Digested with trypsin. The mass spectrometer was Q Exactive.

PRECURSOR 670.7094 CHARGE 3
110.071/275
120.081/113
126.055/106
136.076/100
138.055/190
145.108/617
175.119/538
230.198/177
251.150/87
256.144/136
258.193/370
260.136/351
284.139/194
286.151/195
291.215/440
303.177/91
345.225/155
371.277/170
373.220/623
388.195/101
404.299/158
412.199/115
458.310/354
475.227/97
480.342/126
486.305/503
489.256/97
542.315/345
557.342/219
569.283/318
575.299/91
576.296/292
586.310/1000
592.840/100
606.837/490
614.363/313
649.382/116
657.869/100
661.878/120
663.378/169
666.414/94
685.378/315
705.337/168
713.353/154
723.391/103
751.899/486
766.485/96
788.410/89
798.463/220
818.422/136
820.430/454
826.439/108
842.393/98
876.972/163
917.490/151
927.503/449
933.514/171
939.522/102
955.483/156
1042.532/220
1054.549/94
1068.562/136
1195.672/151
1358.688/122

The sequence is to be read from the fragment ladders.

The 3+ precursor at m/z 670.7094 corresponds to a neutral mass of 2009.106 Da.

We read the y series from the C-terminus, starting from water plus a proton (19.018):
y1 175.119: +156.101 = R
y2 303.177: +128.058 = Q
y3 489.256: +186.079 = W
y4 586.310: +97.054 = P
y5 685.378: +99.068 = V
y6 798.463: +113.085 = L/I
y7 927.503: +129.040 = E
y8 1042.532: +115.029 = D
Last y -> MH+ (whole peptide): 967.58 = an open gap

Beginning at a proton (1.007), read the b ions from the N-terminus:
b1 258.193: +257.186 = L/I with the terminal +144.10
b2 371.277: +113.084 = L/I

Joining the ladders at b 371.277 and y 1042.532: 597.31 = an open gap

These steps get as far as (+144.10)-LL{597.31}DELVPWQR, leaving the gaps open. I and L are not distinguished.

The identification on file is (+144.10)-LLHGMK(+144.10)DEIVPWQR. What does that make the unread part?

597.31 Da is HGMK(+144.10), whose residues add up to 597.318.
Its calculated mass is 2009.112 Da, and the precursor gives 2009.106.

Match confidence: 0.99
Assignments:
175.119  y(1) +R
303.177  y(2) +Q
489.256  y(3) +W
586.310  y(4) +P
685.378  y(5) +V
798.463  y(6) +I
927.503  y(7) +E
1042.532  y(8) +D
657.869  y(9)++ +K(+144.10)
723.391  y(10)++ +M
751.899  y(11)++ +G
820.430  y(12)++ +H
876.972  y(13)++ +L
258.193  b(1) +(+144.10)-L
371.277  b(2) +L
542.315  b(7)++
606.837  b(8)++ +E
663.378  b(9)++ +I
286.151  y(2)-NH3
569.283  y(4)-NH3
230.198  a(1)
480.342  a(3)
251.150  internal-LH
256.144  internal-PW-CO
284.139  internal-PW
412.199  internal-PWQ
576.296  internal-GMK(+144.10)D
110.071  imm(H)
145.108  tag ion